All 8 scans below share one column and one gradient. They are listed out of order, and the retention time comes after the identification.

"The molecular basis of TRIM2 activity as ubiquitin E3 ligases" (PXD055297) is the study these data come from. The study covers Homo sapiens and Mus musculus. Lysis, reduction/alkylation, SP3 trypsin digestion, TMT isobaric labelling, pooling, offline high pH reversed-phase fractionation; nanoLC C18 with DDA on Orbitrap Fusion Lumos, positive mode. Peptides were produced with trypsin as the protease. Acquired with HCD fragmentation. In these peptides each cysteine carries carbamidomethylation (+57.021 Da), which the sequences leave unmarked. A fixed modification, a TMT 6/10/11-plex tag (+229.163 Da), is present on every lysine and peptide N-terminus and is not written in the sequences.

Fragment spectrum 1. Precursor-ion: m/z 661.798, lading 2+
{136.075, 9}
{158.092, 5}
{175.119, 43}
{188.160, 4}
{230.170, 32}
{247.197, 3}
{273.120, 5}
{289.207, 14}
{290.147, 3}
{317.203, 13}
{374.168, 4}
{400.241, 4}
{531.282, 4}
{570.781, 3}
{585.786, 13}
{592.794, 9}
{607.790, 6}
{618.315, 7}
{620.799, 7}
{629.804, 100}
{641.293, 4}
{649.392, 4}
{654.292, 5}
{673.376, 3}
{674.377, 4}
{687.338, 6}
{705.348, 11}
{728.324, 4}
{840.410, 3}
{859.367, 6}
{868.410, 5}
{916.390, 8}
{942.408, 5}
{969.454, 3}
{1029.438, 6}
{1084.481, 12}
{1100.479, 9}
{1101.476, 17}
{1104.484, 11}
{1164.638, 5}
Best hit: SM(ox)MSSYTDR
Conf.: fairly confident, 90%
Could also be: SMM(ox)SSYTDR [doubtful, 5%]
What each peak is, assuming the first:
136.075: imm(Y)
158.092: y1-NH3
175.119: y1
230.170: cleaved tag
273.120: y2-NH3
289.207: a1
290.147: y2
317.203: b1
374.168: y3-NH3
400.241: b2-CH4SO
531.282: b3-CH4SO
618.315: b4-CH4SO
629.804: parent-CH4SO++
641.293: y5
705.348: b5-CH4SO
728.324: y6
859.367: y7
868.410: b6-CH4SO
942.408: y8-CH4SO
969.454: b7-CH4SO
1084.481: b8-CH4SO
Elution time: 22.7 minutes

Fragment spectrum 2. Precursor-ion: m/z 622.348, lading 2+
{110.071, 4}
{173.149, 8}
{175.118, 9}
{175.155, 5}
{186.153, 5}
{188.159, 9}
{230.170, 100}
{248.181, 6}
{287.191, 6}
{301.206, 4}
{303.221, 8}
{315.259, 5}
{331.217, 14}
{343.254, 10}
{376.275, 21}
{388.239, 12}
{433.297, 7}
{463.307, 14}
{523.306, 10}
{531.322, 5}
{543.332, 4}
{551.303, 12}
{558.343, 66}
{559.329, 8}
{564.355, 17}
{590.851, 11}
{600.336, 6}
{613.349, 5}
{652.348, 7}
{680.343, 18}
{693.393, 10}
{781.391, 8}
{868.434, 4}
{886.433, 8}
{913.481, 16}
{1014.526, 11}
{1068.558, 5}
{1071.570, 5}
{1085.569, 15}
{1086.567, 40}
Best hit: TGYETSK
Conf.: confident, 99%
What each peak is:
230.170: cleaved tag
303.221: a1
331.217: b1
376.275: y1
388.239: b2
463.307: y2
523.306: a3
551.303: b3
564.355: y3
613.349: parent-H2O++
652.348: a4
680.343: b4
693.393: y4
781.391: b5
913.481: y6
Elution time: 23.1 minutes

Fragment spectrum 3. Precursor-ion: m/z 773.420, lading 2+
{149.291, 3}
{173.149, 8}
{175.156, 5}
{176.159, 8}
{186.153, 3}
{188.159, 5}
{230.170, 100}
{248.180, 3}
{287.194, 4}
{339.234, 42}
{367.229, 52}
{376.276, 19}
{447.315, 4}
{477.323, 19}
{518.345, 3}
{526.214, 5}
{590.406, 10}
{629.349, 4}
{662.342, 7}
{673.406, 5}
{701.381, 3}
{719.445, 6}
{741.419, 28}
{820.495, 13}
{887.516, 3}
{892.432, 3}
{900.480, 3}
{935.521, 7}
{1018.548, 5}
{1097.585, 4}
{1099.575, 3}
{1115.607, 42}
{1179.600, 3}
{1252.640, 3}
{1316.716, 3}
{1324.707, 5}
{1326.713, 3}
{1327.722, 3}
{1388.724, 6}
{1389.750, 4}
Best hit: HPM(ox)DTEITK
Conf.: confident, 99%
What each peak is:
230.170: cleaved tag
339.234: a1
367.229: b1
376.276: y1
477.323: y2
590.406: y3
662.342: b4-CH4SO
719.445: y4
741.419: parent-CH4SO++
820.495: y5
892.432: b6-CH4SO
935.521: y6
1115.607: y8-CH4SO
1179.600: y8
Elution time: 23.6 minutes

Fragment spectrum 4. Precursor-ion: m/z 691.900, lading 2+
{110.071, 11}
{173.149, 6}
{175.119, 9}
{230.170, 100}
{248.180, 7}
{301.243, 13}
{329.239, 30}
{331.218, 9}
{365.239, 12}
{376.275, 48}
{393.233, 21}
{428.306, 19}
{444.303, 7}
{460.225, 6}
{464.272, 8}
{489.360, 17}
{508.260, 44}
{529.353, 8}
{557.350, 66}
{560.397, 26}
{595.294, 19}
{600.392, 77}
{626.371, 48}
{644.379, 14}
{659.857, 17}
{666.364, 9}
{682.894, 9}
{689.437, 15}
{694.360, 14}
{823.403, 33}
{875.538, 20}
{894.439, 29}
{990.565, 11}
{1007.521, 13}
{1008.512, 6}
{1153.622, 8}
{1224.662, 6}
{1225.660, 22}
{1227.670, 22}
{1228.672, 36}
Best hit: YDSVEAIK
Conf.: confident, 99%
What each peak is:
230.170: cleaved tag
365.239: a1
376.275: y1
393.233: b1
489.360: y2
508.260: b2
560.397: y3
595.294: b3
666.364: a4
682.894: parent-H2O++
689.437: y4
694.360: b4
823.403: b5
875.538: y6
894.439: b6
990.565: y7
1007.521: b7
Elution time: 51.3 minutes

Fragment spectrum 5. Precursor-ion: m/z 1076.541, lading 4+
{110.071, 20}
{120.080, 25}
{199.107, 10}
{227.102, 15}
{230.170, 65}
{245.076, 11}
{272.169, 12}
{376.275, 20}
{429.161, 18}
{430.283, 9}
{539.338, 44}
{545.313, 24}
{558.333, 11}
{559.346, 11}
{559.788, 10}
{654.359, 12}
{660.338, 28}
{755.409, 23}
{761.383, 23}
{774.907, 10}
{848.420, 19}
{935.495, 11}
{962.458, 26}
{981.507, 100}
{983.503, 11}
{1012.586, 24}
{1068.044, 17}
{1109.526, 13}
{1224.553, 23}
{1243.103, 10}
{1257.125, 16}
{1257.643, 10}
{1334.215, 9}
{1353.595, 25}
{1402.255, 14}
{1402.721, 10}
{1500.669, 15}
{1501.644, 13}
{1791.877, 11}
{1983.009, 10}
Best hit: SIDDTSNFDEFPESDILKPTVTTSSHPETDYK
Conf.: confident, 99%
What each peak is:
110.071: imm(H)
120.080: imm(F)
199.107: internal PT
227.102: internal PE
230.170: cleaved tag
245.076: internal DE
376.275: y1
429.161: internal PESD
430.283: b2
539.338: y2
545.313: b3
559.788: y7++
654.359: y3
660.338: b4
755.409: y4
761.383: b5
848.420: b6
962.458: b7
981.507: y6
1109.526: b8
1224.553: b9
1353.595: b10
1402.255: y21++
1500.669: b11
1791.877: y14
Elution time: 79.3 minutes

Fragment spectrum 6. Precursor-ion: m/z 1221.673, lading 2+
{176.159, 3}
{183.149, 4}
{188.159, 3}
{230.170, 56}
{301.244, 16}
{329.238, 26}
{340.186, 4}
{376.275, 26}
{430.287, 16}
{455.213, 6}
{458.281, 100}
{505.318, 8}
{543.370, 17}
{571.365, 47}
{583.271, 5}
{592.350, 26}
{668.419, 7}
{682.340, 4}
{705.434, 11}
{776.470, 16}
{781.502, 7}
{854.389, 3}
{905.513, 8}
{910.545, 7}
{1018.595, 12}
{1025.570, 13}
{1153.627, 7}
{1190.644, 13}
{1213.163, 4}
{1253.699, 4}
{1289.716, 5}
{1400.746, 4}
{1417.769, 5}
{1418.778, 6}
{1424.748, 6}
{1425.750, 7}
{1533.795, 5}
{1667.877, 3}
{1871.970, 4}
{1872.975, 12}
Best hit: VELPLEDQVGDLEALSEK
Conf.: confident, 99%
What each peak is:
230.170: cleaved tag
301.244: a1
329.238: b1
340.186: internal ELP
376.275: y1
430.287: a2
455.213: internal PLED
458.281: b2
505.318: y2
543.370: a3
571.365: b3
583.271: internal PLEDQ
592.350: y3
668.419: b4
682.340: internal PLEDQV
705.434: y4
776.470: y5
781.502: b5
905.513: y6
910.545: b6
1018.595: y7
1025.570: b7
1153.627: b8
1190.644: y9
1213.163: parent-NH3++
1289.716: y10
1400.746: y11-NH3
1417.769: y11
1418.778: y11 M+1
1424.748: b11
1425.750: b11 M+1
1871.970: y15
Elution time: 86.9 minutes

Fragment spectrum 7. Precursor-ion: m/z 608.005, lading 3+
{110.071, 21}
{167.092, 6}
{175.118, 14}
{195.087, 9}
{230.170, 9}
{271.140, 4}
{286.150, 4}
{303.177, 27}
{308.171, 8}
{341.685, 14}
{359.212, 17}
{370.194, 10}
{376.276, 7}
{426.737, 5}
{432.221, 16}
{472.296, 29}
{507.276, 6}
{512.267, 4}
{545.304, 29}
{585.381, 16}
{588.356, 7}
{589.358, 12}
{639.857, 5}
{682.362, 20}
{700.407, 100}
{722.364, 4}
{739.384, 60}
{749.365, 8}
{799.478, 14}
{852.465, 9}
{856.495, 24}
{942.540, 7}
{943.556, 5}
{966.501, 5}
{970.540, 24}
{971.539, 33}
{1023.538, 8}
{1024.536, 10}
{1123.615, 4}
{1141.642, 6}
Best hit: ELLDVGNIGHLEQR
Conf.: confident, 99%
What each peak is:
110.071: imm(H)
167.092: internal GH-CO
175.118: y1
195.087: internal GH
230.170: cleaved tag
271.140: internal VGN
286.150: y2-NH3
303.177: y2
308.171: internal IGH
341.685: y5++
359.212: b1
370.194: y6++
426.737: y7++
432.221: y3
472.296: b2
512.267: y9++
545.304: y4
585.381: b3
682.362: y5
700.407: b4
722.364: y6-NH3
739.384: y6
799.478: b5
852.465: y7
856.495: b6
942.540: a7
966.501: y8
970.540: b7
1023.538: y9
1123.615: b9-NH3
Elution time: 67.7 minutes

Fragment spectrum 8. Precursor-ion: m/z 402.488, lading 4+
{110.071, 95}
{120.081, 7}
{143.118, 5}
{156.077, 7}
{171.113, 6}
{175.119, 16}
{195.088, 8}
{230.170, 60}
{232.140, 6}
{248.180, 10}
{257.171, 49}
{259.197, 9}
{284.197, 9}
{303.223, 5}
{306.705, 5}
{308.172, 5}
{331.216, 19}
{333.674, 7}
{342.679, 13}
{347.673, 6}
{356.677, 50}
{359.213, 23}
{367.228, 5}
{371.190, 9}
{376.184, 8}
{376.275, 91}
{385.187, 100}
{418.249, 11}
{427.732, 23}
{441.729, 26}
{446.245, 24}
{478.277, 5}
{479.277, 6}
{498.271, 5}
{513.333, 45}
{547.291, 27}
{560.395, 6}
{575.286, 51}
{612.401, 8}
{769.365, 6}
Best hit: ESEHGLLVHK
Conf.: confident, 99%
What each peak is:
110.071: imm(H)
143.118: internal GL-CO
171.113: internal GL
195.088: internal HG
230.170: cleaved tag
257.171: y2++
284.197: internal GLL
306.705: y3++
308.172: internal HGL
331.216: a1
347.673: b4-H2O++
356.677: b4++
359.213: b1
376.184: b5-H2O++
376.275: y1
385.187: b5++
418.249: a2
441.729: b6++
446.245: b2
498.271: b7++
513.333: y2
547.291: a3
575.286: b3
612.401: y3
769.365: b5
Elution time: 31.0 minutes